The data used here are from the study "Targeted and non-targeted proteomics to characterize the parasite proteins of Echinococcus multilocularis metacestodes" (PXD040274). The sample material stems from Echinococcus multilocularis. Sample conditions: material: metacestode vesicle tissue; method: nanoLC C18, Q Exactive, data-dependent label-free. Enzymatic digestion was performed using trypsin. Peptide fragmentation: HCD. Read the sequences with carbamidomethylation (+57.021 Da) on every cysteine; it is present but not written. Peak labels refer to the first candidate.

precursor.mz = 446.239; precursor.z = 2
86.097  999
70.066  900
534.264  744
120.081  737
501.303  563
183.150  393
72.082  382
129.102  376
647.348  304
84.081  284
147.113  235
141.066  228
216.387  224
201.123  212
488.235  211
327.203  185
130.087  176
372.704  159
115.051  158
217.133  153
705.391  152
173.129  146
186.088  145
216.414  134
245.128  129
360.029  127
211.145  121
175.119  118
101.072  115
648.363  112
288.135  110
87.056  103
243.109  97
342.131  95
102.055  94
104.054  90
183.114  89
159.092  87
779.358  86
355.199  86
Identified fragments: 175.12: y1, 534.26: y5, 647.35: y6, 372.70: y7++, 245.13: b2, 217.13: a2, 173.13: IS-CO internal, 183.11: IS-H2O internal, 183.15: PI-CO internal, 186.09: AN internal, 201.12: IS internal, 211.15: PI internal, 70.07: imm(P), 86.10: imm(L/I), 87.06: imm(N), 120.08: imm(F)
First choice: FPISANSR
ID confidence: 95%
PTMs: none | Chemical formula: C39H62N12O12 | Intensity explained: 55% | Bonds covered: 4 of 7 | From protein: Dihydrolipoyl dehydrogenase (EmuJ_000870200, A0A068Y997) | Neutral mass: 890.463 Da